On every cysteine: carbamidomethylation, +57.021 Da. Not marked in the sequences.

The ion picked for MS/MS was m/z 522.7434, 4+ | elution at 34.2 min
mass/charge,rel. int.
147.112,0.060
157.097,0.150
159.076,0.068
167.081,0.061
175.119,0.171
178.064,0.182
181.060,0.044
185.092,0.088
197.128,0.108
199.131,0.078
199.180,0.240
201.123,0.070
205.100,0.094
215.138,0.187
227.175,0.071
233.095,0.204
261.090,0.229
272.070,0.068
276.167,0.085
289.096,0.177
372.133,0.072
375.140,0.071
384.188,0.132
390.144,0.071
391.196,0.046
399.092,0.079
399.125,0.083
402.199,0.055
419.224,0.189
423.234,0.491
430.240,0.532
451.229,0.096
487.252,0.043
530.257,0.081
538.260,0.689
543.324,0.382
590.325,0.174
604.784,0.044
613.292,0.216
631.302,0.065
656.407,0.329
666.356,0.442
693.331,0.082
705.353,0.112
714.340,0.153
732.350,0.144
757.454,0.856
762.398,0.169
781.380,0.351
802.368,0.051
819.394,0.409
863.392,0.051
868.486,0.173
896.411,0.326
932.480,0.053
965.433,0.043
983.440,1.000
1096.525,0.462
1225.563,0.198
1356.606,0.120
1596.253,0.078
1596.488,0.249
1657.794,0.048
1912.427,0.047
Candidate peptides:
1. KGESQTTMELSDDKDFTR [99%]
Modifications: none | Intensity explained: 49% | Cleavages seen: 14 of 17 | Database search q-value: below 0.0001 | From protein: T-complex protein 1 subunit gamma (A0A3Q0KEY1) | Residues: 253-270 | Observed mass: 2086.944 Da | Order taken from the database: K1-S4
Fragment ions: 175.119 [y1], 201.123 [internal-LS], 205.100 [internal-TM-CO], 233.095 [internal-TM], 261.090 [internal-ME], 276.167 [y2], 384.188 [b4-H2O], 391.196 [y6 2+], 402.199 [b4], 423.234 [y3], 530.257 [b5], 538.260 [y4], 613.292 [y10 2+], 631.302 [b6], 666.356 [y5], 714.340 [b7-H2O], 732.350 [b7], 781.380 [y6], 863.392 [b8], 896.411 [y7], 965.433 [y8-H2O], 983.440 [y8], 1096.525 [y9], 1225.563 [y10], 1356.606 [y11]

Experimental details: Species sampled: Schistosoma mansoni. Experimental condition: material: esophageal fragment of adult worm; time: adult, 45 days after mouse infection. Digestion: trypsin. These spectra were measured on Q Exactive HF.